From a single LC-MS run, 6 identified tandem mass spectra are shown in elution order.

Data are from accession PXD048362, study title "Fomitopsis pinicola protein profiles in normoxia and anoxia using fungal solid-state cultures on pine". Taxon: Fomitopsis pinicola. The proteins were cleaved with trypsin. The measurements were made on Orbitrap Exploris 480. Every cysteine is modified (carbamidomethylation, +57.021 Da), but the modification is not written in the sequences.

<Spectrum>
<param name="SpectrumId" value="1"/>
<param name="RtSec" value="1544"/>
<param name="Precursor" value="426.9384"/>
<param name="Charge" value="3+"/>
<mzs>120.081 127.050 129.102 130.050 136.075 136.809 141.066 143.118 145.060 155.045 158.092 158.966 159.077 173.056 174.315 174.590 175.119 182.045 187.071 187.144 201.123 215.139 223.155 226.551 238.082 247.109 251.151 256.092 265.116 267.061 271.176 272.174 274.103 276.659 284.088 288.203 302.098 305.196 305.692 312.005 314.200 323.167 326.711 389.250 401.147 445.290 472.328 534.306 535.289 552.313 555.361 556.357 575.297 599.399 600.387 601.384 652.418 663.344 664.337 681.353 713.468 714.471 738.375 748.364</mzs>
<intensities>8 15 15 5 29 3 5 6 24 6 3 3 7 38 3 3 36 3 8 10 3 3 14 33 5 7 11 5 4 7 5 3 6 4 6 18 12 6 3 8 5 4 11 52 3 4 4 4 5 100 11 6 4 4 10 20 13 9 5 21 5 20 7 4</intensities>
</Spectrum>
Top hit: RASLKAPGILPR
P(correct): 90%
Not ruled out: none
Peaks accounted for:
ion	m/z
y1	175.119
y2	272.174
y5	555.361
y6	652.418
y6²⁺	326.711
b3²⁺	158.092
b5	556.357
b6²⁺	314.200
b6-H2O²⁺	305.196
Probable second peptide in the scan: DGEYTLR [z=2] - b2 173.056, y2 288.203, b3 302.098, y3 389.250, y4 552.313, y5 681.353, y6 738.375

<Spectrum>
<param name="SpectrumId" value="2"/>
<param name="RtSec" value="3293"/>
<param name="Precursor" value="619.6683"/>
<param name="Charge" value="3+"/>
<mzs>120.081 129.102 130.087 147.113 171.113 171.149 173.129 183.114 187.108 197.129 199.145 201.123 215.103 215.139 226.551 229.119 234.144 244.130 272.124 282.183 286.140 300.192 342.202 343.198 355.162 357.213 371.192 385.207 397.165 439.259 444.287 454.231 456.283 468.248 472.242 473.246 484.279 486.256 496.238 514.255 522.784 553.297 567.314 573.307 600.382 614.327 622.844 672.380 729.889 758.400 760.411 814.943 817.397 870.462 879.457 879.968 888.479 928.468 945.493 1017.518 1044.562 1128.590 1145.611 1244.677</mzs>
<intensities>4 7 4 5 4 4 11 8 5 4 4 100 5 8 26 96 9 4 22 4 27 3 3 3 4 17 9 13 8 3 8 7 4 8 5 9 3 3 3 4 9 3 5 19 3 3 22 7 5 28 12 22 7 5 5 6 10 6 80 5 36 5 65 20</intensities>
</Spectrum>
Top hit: VELGDVVTVGQCRPLSK
P(correct): 99%
Not ruled out: none
Peaks accounted for:
ion	m/z
y1	147.113
y2	234.144
y4	444.287
y5	600.382
y6	760.411
y7	888.479
y8	945.493
y8²⁺	473.246
y9	1044.562
y9²⁺	522.784
y10	1145.611
y10²⁺	573.307
y11	1244.677
y11²⁺	622.844
y12²⁺	672.380
y13²⁺	729.889
y14²⁺	758.400
y15²⁺	814.943
y16²⁺	879.457
b2	229.119
b3	342.202
b5	514.255
y1-H2O	129.102
y1-NH3	130.087
y7-H2O	870.462
y8-NH3	928.468
y10-NH3	1128.590
y11-NH3²⁺	614.327
b5-H2O	496.238
a2	201.123
a5	486.256
internal LG	171.113
internal VV-CO	171.149
internal DV-CO	187.108
internal VV	199.145
internal DV	215.103
internal GDV	272.124
internal VVT-H2O	282.183
internal LGD	286.140
internal VVT	300.192
internal VTVG	357.213
internal GDVV	371.192
internal LGDV	385.207

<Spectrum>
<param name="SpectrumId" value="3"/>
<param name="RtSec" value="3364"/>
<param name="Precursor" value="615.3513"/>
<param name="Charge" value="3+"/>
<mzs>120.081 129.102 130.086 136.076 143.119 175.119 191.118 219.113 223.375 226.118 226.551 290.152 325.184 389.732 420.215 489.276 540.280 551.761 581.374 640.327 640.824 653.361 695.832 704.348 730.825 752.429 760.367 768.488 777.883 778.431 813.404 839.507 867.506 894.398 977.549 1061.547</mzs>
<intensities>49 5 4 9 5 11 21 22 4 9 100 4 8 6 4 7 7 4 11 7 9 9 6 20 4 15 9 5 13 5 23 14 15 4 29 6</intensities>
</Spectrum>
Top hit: RLPTIQSAPQVLYTTR
P(correct): 90%
Not ruled out: none
Peaks accounted for:
ion	m/z
y1	175.119
y4	540.280
y5	653.361
y6	752.429
y8	977.549
y8²⁺	489.276
b5	581.374
b8	867.506
b7-H2O²⁺	389.732
a8	839.507
imm Y	136.076

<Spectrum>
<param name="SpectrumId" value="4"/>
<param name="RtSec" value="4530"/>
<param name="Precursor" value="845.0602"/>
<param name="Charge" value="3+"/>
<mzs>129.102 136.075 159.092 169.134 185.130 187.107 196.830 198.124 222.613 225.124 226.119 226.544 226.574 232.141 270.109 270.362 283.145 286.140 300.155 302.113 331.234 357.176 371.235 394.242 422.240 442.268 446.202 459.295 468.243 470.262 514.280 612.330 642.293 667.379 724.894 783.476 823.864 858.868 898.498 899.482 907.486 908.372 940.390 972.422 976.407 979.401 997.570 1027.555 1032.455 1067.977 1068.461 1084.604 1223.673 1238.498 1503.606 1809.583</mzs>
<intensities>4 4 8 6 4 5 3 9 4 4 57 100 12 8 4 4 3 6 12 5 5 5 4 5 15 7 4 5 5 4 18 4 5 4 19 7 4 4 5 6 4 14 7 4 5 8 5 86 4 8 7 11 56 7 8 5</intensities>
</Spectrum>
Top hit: IADVALAYAAAGAHCVAPSDMMDGR
P(correct): 90%
Not ruled out: none
Peaks accounted for:
ion	m/z
y2	232.141
y8	908.372
y9	979.401
y11	1238.498
y14	1503.606
y17²⁺	858.868
y18²⁺	940.390
y20²⁺	1032.455
y21²⁺	1067.977
b2	185.130
b3	300.155
b5	470.262
a5	442.268
imm Y	136.075

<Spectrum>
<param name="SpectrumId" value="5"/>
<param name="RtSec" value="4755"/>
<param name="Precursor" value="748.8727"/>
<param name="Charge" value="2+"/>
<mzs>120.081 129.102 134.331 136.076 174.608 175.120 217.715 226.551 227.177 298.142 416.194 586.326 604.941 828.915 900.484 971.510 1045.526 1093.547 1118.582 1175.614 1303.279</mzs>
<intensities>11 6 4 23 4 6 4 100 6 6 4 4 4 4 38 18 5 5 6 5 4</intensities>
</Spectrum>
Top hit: YGTGFAPLDEALSR
P(correct): 90%
Not ruled out: none
Peaks accounted for:
ion	m/z
y1	175.120
y8	900.484
y9	971.510
y10	1118.582
y11	1175.614
imm F	120.081
imm Y	136.076

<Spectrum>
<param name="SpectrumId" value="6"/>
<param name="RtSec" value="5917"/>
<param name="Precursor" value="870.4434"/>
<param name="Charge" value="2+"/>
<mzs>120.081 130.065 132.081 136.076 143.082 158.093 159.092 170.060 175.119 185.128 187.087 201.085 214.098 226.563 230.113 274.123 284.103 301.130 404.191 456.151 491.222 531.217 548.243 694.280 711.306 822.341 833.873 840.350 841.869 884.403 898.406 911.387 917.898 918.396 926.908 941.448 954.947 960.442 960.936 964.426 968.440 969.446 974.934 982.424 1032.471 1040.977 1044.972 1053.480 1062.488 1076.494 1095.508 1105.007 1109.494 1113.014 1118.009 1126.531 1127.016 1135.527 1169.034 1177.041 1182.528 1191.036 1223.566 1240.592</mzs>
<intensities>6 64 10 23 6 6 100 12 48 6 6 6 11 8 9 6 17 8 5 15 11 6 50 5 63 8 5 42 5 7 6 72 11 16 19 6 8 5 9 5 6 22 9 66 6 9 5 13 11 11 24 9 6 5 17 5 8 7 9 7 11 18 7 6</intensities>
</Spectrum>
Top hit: AMAILNSFVNDIFER
P(correct): 90%
Not ruled out: none
Peaks accounted for:
ion	m/z
y1	175.119
y9	1126.531
y10	1240.592
b3	274.123
y1-NH3	158.093
y10-NH3	1223.566
imm F	120.081